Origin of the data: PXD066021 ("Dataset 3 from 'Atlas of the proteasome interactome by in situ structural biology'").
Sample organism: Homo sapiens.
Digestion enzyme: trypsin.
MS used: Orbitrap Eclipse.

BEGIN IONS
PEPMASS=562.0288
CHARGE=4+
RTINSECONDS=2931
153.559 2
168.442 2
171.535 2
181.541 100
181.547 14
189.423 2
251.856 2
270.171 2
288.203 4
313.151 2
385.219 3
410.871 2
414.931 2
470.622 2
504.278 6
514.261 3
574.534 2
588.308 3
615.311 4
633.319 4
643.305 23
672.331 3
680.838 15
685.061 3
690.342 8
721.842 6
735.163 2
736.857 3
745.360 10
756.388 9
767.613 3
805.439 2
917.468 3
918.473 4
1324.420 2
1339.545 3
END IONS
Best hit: RLDEELEDAEKNLGESEIR
Confidence in the match: almost certain, 99%
Chemical formula: C92H153N27O38
Error: -0.4 ppm
Share of listed intensity explained: 39%
Cleavages seen: 11 of 18
Labelled peaks:
y2+ 288.203
y4+ 504.278
y5+ 633.319
y6+ 690.342
y8+ 917.468
y12++ 680.838
y13++ 745.360
b3+ 385.219
b4+ 514.261
b5+ 643.305
b6+ 756.388
b12++ 721.842
y5-H2O+ 615.311
y6-H2O+ 672.331
b5-H2O++ 313.151